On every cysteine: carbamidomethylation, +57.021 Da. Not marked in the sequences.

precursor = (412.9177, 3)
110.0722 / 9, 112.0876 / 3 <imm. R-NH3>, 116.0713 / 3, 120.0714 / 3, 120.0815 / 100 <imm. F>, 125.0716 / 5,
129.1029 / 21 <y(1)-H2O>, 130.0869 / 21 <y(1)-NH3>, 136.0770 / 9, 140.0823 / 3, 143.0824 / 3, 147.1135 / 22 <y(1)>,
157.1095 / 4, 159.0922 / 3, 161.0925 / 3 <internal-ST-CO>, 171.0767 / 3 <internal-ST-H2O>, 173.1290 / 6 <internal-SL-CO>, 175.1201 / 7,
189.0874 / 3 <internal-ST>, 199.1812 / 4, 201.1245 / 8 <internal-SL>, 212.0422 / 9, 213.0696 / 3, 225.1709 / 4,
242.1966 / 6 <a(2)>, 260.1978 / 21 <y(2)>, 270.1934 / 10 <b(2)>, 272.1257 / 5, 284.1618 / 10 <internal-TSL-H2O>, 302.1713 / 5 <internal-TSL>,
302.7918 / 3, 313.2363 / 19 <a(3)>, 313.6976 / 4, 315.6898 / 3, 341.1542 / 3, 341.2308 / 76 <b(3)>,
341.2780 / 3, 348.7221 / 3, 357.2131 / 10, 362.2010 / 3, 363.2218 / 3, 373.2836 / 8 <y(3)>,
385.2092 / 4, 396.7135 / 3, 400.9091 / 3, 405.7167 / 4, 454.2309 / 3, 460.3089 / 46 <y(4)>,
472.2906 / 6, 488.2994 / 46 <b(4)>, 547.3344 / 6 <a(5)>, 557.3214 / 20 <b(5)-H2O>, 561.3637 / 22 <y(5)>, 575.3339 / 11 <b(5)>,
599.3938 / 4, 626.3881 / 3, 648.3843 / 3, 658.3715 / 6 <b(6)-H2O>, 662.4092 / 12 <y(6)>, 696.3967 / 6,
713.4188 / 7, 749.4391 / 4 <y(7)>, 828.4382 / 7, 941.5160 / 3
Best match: RIAFSTTSLLK
Confidence in the match: 99%
Competing matches: none found
Modifications: none | Monoisotopic mass: 1235.7238 Da | Explained intensity: 76% | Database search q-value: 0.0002

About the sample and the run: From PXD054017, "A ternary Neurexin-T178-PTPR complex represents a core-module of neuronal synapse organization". Organisms in this study: Mus musculus and Rattus norvegicus. Protease for the digest: trypsin. Fragmented by HCD.